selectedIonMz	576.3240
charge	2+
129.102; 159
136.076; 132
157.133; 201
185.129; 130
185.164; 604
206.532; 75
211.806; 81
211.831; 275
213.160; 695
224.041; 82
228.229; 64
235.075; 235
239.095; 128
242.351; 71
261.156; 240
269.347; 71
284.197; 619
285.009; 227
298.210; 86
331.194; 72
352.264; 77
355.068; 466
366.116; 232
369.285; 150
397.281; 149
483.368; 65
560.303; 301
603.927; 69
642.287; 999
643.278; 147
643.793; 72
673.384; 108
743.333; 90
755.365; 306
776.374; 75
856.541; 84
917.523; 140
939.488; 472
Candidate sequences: {"VLAIIPSN(-nh3)GER": 0.35}
Fragment annotation: 157.133 LA-CO internal, 185.129 LA internal, 185.164 a2, 213.160 b2, 284.197 b3, 369.285 a4, 397.281 b4, 642.287 y6, 755.365 y7, 939.488 y9

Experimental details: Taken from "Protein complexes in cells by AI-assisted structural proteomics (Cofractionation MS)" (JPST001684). Species sampled: Bacillus subtilis subsp. subtilis str. 168. Proteins were digested with trypsin. Measurements were performed with Q Exactive as the instrument.